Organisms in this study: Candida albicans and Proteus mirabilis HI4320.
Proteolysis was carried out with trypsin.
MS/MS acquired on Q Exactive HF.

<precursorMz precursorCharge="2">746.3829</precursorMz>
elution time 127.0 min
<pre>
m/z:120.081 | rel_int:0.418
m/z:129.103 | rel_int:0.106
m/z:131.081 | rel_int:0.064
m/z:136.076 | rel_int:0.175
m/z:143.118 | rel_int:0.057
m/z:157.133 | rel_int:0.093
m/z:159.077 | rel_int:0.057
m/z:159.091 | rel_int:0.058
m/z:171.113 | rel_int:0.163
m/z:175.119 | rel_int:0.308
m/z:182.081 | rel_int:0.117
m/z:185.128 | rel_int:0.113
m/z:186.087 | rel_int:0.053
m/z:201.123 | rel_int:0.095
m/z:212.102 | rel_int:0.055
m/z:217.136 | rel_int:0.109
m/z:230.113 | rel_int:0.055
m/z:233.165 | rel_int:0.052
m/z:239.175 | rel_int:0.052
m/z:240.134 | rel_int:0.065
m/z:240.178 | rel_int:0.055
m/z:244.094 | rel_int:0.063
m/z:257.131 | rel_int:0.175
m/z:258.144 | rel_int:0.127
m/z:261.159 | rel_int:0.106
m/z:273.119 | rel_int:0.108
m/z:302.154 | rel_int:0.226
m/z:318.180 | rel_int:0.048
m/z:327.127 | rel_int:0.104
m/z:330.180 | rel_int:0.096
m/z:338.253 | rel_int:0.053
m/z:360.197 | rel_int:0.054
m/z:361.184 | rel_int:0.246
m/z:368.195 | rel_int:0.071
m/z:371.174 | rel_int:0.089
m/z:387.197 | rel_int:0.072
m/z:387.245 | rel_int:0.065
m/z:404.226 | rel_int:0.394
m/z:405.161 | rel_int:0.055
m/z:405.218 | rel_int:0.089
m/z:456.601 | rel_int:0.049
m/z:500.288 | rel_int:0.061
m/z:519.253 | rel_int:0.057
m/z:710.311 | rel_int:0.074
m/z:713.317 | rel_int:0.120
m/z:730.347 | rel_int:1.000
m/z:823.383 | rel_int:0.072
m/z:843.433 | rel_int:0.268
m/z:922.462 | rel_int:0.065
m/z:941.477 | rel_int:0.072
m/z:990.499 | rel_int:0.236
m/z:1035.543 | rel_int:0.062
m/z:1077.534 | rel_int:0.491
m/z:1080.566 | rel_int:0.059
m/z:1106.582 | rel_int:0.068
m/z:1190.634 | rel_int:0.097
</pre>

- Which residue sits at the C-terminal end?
  R (arginine).

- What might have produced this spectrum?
  - LGMISFLPNDTQR (99%)

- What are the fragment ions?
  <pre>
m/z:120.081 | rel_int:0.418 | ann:F immonium
m/z:129.103 | rel_int:0.106 | ann:unknown
m/z:131.081 | rel_int:0.064 | ann:unknown
m/z:136.076 | rel_int:0.175 | ann:unknown
m/z:143.118 | rel_int:0.057 | ann:a2+
m/z:157.133 | rel_int:0.093 | ann:unknown
m/z:159.077 | rel_int:0.057 | ann:unknown
m/z:159.091 | rel_int:0.058 | ann:unknown
m/z:171.113 | rel_int:0.163 | ann:b2+
m/z:175.119 | rel_int:0.308 | ann:y1+
m/z:182.081 | rel_int:0.117 | ann:unknown
m/z:185.128 | rel_int:0.113 | ann:unknown
m/z:186.087 | rel_int:0.053 | ann:unknown
m/z:201.123 | rel_int:0.095 | ann:int. IS
m/z:212.102 | rel_int:0.055 | ann:int. PN
m/z:217.136 | rel_int:0.109 | ann:unknown
m/z:230.113 | rel_int:0.055 | ann:int. TQ
m/z:233.165 | rel_int:0.052 | ann:int. FL-CO
m/z:239.175 | rel_int:0.052 | ann:unknown
m/z:240.134 | rel_int:0.065 | ann:unknown
m/z:240.178 | rel_int:0.055 | ann:unknown
m/z:244.094 | rel_int:0.063 | ann:unknown
m/z:257.131 | rel_int:0.175 | ann:unknown
m/z:258.144 | rel_int:0.127 | ann:unknown
m/z:261.159 | rel_int:0.106 | ann:int. FL
m/z:273.119 | rel_int:0.108 | ann:unknown
m/z:302.154 | rel_int:0.226 | ann:b3+
m/z:318.180 | rel_int:0.048 | ann:unknown
m/z:327.127 | rel_int:0.104 | ann:int. PND
m/z:330.180 | rel_int:0.096 | ann:unknown
m/z:338.253 | rel_int:0.053 | ann:unknown
m/z:360.197 | rel_int:0.054 | ann:unknown
m/z:361.184 | rel_int:0.246 | ann:unknown
m/z:368.195 | rel_int:0.071 | ann:unknown
m/z:371.174 | rel_int:0.089 | ann:unknown
m/z:387.197 | rel_int:0.072 | ann:y3-NH3+
m/z:387.245 | rel_int:0.065 | ann:unknown
m/z:404.226 | rel_int:0.394 | ann:y3+
m/z:405.161 | rel_int:0.055 | ann:unknown
m/z:405.218 | rel_int:0.089 | ann:unknown
m/z:456.601 | rel_int:0.049 | ann:unknown
m/z:500.288 | rel_int:0.061 | ann:unknown
m/z:519.253 | rel_int:0.057 | ann:y4+
m/z:710.311 | rel_int:0.074 | ann:unknown
m/z:713.317 | rel_int:0.120 | ann:y6-NH3+
m/z:730.347 | rel_int:1.000 | ann:y6+
m/z:823.383 | rel_int:0.072 | ann:unknown
m/z:843.433 | rel_int:0.268 | ann:y7+
m/z:922.462 | rel_int:0.065 | ann:unknown
m/z:941.477 | rel_int:0.072 | ann:unknown
m/z:990.499 | rel_int:0.236 | ann:y8+
m/z:1035.543 | rel_int:0.062 | ann:unknown
m/z:1077.534 | rel_int:0.491 | ann:y9+
m/z:1080.566 | rel_int:0.059 | ann:unknown
m/z:1106.582 | rel_int:0.068 | ann:unknown
m/z:1190.634 | rel_int:0.097 | ann:unknown
</pre>

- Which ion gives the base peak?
  That's y6+ at m/z 730.347, in other words the last 6 residues (PNDTQR), charge 1+.

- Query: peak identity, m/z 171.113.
  The signal at m/z 171.113 corresponds to b2+, namely the first 2 residues (LG), charge 1+.

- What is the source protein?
  Chromosome partition protein MukE (mukE, B4ET38, Proteus mirabilis), residues 172 to 184.